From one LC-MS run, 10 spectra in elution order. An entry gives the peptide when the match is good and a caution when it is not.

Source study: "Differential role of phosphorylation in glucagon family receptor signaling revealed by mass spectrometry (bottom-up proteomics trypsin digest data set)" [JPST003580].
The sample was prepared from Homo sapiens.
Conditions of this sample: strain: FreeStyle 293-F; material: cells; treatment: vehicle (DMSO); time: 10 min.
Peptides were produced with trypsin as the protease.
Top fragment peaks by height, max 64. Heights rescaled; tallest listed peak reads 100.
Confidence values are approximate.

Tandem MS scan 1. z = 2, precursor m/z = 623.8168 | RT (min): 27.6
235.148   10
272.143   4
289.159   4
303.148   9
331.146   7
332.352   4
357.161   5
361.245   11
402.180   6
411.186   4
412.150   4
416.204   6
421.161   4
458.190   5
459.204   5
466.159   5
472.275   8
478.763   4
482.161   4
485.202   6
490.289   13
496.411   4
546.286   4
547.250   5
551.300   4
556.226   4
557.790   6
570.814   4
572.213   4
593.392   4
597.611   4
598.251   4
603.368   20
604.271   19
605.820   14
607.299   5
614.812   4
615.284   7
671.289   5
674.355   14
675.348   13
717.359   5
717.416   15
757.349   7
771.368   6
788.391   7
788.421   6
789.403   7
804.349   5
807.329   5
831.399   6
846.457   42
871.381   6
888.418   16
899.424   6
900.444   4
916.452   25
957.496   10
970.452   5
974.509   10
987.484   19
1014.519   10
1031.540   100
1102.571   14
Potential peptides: no confident match

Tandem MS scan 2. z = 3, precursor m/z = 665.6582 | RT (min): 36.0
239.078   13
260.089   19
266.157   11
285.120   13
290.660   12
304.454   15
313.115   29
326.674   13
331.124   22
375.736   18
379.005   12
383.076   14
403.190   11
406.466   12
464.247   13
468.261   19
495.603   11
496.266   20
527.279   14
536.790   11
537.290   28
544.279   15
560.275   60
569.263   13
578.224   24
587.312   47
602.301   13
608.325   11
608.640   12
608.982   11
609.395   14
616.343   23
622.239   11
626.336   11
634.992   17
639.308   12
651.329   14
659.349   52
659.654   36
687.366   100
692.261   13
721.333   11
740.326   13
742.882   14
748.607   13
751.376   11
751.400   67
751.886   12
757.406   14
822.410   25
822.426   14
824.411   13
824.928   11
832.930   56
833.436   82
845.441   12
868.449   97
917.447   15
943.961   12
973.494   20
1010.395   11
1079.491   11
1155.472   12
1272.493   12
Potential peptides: {"[Carbamidomethyl]-DSAYQSITHYRPVSASR": 0.60, "D[Carbamidomethyl]SAYQSITHYRPVSASR": 0.10, "something unlisted": 0.30}
Assigned peaks for the leading candidate: 260.089 is b2, 313.115 is b3-18, 331.124 is b3, 403.190 is y4-17, 468.261 is y8^2+, 536.790 is y9^2+, 587.312 is y10^2+, 616.343 is y6, 622.239 is b5, 659.654 is precursor-18^3+, 687.366 is y12^2+, 692.261 is b6-17, 742.882 is y13-17^2+, 751.400 is y13^2+, 824.411 is y14-17^2+, 832.930 is y14^2+, 833.436 is y14^2+ isotope, 868.449 is y15^2+

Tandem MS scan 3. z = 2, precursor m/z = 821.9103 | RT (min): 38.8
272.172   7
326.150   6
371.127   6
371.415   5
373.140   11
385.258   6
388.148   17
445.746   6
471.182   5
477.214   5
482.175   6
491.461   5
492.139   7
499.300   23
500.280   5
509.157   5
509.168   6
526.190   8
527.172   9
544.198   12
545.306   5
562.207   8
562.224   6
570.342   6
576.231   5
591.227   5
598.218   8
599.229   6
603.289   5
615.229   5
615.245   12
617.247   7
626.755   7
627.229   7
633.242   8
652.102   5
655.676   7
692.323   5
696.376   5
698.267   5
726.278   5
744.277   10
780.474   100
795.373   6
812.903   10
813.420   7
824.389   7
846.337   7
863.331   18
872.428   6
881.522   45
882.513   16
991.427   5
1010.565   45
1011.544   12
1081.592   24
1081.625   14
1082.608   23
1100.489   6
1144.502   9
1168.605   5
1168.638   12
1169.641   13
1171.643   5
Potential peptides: {"GSQDSSAETPLAGGLPR": 0.99}
PTMs: none
Explained intensity: 55%
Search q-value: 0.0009
Taxon: Homo sapiens
Order not fixed by the main ion series: G1-D4, P10-L11, P16-R17
Assigned peaks: 272.172 is y2, 371.127 is b4-17, 385.258 is y3, 388.148 is b4, 499.300 is y5, 544.198 is b6-18, 562.207 is b6, 570.342 is y6, 615.229 is b7-18, 633.242 is b7, 744.277 is b8-18, 780.474 is y8, 812.903 is precursor-18^2+, 863.331 is b9, 881.522 is y9, 1010.565 is y10, 1081.592 is y11, 1144.502 is b12, 1168.638 is y12, 1169.641 is y12 isotope

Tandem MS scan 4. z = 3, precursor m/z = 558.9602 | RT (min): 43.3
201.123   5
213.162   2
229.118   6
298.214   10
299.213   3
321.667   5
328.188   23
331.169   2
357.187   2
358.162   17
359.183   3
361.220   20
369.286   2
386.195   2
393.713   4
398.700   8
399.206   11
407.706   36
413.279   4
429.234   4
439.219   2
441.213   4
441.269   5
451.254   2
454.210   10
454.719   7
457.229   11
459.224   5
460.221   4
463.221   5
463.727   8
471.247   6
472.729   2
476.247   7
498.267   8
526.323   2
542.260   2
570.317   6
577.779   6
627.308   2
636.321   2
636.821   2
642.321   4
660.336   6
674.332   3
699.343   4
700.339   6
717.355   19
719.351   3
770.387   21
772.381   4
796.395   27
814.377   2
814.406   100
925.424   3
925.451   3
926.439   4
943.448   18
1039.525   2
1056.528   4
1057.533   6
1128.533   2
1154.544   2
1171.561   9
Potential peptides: none found

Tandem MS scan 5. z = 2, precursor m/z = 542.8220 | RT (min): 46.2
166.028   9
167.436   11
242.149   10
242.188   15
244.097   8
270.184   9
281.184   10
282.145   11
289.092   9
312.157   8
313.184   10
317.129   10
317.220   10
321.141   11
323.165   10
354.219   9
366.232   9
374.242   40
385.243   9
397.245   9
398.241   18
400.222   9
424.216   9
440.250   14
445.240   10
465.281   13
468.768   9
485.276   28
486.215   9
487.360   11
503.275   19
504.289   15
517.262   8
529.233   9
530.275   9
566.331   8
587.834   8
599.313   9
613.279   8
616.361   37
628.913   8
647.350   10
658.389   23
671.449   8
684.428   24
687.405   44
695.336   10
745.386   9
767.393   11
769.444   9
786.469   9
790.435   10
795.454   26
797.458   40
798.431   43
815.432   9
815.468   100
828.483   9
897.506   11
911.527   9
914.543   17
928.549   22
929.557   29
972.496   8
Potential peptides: {"[Carbamidomethyl]-LQDAINILK": 0.35, "something unlisted": 0.65}
Assigned peaks: 242.188 is y2-18, 282.145 is b2-17, 671.449 is y6, 695.336 is b6-17, 769.444 is y7-17, 786.469 is y7, 897.506 is y8-17, 914.543 is y8

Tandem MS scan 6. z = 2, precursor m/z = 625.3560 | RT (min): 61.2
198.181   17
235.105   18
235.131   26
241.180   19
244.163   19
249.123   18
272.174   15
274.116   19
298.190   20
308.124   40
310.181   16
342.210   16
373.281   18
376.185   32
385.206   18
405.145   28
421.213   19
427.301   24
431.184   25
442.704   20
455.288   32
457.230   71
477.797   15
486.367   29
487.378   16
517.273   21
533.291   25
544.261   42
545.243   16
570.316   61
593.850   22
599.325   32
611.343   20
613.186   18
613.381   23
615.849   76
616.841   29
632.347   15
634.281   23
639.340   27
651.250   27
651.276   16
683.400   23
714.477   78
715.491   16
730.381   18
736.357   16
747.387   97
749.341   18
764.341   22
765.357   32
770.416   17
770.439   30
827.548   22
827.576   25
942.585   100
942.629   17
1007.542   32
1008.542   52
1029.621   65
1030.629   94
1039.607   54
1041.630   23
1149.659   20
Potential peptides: {"[Carbamidomethyl]-YSDIDIILLK": 0.80, "something unlisted": 0.20}
Assigned peaks: 308.124 is b2, 373.281 is y3, 405.145 is b3-18, 455.288 is internal IDII, 457.230 is internal DIDI, 486.367 is y4, 616.841 is precursor-17^2+, 651.250 is b5, 714.477 is y6, 764.341 is b6, 827.548 is y7, 942.585 is y8, 1029.621 is y9

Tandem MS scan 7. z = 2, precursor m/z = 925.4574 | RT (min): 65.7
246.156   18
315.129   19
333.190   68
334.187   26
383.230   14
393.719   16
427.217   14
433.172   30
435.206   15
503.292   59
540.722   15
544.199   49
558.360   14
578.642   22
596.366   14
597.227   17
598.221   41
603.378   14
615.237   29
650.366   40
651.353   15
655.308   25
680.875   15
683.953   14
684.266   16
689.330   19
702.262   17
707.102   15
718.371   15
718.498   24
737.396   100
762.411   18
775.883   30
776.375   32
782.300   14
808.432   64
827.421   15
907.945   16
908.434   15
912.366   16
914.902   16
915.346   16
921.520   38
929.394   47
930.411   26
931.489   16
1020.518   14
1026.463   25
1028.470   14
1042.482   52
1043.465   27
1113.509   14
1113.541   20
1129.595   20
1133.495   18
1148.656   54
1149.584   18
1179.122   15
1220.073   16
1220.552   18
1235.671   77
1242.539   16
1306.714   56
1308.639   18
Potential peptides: {"[Carbamidomethyl]-GDADQASNILASFGLSAR": 0.30, "GDAD[Carbamidomethyl]QASNILASFGLSAR": 0.15, "GD[Carbamidomethyl]ADQASNILASFGLSAR": 0.10, "something unlisted": 0.45}
Assigned peaks for the leading candidate: 246.156 is y2, 315.129 is internal ADQ, 333.190 is y3, 503.292 is y5, 544.199 is b5, 597.227 is b6-18, 598.221 is b6-17, 615.237 is b6, 650.366 is y6, 684.266 is b7-18, 702.262 is b7, 737.396 is y7, 808.432 is y8, 912.366 is b9-17, 921.520 is y9, 929.394 is b9, 1042.482 is b10, 1113.509 is b11, 1148.656 is y11, 1235.671 is y12, 1306.714 is y13

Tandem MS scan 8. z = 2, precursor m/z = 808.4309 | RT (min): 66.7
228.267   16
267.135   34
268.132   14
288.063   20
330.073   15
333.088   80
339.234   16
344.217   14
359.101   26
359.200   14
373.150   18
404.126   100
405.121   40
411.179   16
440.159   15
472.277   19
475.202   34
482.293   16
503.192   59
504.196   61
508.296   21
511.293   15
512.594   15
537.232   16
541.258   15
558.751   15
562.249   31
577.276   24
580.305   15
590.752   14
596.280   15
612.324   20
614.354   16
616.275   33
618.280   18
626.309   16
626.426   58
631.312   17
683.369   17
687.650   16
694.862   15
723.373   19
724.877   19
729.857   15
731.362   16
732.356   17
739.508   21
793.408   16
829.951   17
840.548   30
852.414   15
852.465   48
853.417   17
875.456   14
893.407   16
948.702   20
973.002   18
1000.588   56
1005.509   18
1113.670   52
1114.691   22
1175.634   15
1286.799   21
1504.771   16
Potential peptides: {"[Carbamidomethyl]-C[Carbamidomethyl]DAVLC[Carbamidomethyl]TLPLGVLK": 0.75, "something unlisted": 0.25}
Assigned peaks: 333.088 is b2, 404.126 is b3, 503.192 is b4, 616.275 is b5, 626.426 is y6, 739.508 is y7, 840.548 is y8, 1000.588 is y9, 1113.670 is y10

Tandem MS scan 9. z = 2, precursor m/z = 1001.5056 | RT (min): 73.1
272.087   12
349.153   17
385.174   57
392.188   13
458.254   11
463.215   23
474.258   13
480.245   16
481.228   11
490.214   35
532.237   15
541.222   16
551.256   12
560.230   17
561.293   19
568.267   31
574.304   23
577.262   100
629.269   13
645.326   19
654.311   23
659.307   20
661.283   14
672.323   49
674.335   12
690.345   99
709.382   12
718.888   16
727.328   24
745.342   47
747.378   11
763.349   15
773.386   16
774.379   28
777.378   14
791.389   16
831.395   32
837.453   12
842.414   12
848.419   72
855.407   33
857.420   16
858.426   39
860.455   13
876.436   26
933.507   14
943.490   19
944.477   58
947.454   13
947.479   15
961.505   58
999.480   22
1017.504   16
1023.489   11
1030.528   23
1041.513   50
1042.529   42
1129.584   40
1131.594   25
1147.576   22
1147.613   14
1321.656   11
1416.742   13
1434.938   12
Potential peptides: {"IDYANLTGISVSSLSDSLF": 0.99}
PTMs: none
Explained intensity: 54%
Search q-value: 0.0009
Taxon: Homo sapiens
Order not fixed by the main ion series: I1-Y3, S10-V11, D16-F19
Assigned peaks: 349.153 is internal YAN, 392.188 is b3, 463.215 is b4, 481.228 is y4, 560.230 is b5-17, 568.267 is y5, 577.262 is b5, 672.323 is b6-18, 690.345 is b6, 773.386 is b7-18, 774.379 is b7-17, 791.389 is b7, 831.395 is b8-17, 848.419 is b8, 855.407 is y8, 933.507 is a9, 943.490 is b9-18, 944.477 is b9-17, 961.505 is b9, 1023.489 is y10-18, 1030.528 is b10-18, 1041.513 is y10, 1129.584 is b11-18, 1147.613 is b11, 1321.656 is b13, 1416.742 is b14-18

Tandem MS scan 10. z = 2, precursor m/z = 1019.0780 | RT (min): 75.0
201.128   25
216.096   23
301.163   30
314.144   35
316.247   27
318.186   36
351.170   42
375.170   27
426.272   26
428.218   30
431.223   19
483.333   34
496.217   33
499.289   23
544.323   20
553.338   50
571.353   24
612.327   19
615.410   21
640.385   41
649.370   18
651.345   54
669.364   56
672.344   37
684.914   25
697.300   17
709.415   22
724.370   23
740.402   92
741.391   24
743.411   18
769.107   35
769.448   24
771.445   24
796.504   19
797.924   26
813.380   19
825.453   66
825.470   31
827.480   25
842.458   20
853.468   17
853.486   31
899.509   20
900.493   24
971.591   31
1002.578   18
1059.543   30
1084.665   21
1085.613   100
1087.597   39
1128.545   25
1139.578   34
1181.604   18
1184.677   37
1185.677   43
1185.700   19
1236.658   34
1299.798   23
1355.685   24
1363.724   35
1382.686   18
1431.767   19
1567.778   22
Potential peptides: {"[Carbamidomethyl]-AQGLELALVFLGQTLGPPR": 0.40, "something unlisted": 0.60}
Assigned peaks: 314.144 is b3, 318.186 is internal FLG, 428.218 is internal QGLE, 640.385 is y6, 651.345 is b6-18, 669.364 is b6, 684.914 is y13^2+, 740.402 is b7, 825.453 is y8, 853.486 is b8, 1085.613 is y10, 1184.677 is y11, 1185.677 is y11 isotope